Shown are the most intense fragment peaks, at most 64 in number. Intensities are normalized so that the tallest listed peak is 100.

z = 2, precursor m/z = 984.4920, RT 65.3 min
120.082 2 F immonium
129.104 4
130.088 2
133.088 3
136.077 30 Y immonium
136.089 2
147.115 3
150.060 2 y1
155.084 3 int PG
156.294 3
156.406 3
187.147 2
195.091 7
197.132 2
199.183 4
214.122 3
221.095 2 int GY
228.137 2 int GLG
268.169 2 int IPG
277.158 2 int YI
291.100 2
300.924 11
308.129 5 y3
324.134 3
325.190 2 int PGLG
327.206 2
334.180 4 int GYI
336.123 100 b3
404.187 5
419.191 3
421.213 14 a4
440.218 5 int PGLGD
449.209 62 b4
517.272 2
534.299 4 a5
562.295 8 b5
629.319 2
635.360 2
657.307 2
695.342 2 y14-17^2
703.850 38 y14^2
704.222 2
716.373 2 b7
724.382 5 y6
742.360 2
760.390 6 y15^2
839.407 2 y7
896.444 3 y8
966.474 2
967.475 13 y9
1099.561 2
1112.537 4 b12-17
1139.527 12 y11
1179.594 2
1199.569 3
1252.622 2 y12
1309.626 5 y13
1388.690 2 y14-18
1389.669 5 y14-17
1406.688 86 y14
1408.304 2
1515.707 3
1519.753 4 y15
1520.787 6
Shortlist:
1) N[+0.9840]GYIIPGLGDAGDRLFGTM (prob. 95%)
Modified residues: deamidation on N1; Elemental formula: C87H134N22O28S; Theoretical neutral mass: 1966.9459 Da; Error: +12.0 ppm; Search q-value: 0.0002; Order taken from the database: N1-Y3, G9-D10, R14-F16, G17-T18

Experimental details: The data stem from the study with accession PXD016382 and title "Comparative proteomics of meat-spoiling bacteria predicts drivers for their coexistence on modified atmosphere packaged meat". Sample details: material: bacterial cells; medium: meat simulation medium; time: exponential growth phase. The protease used was trypsin. Tandem mass spectra were obtained on Q Exactive HF-X by means of HCD fragmentation.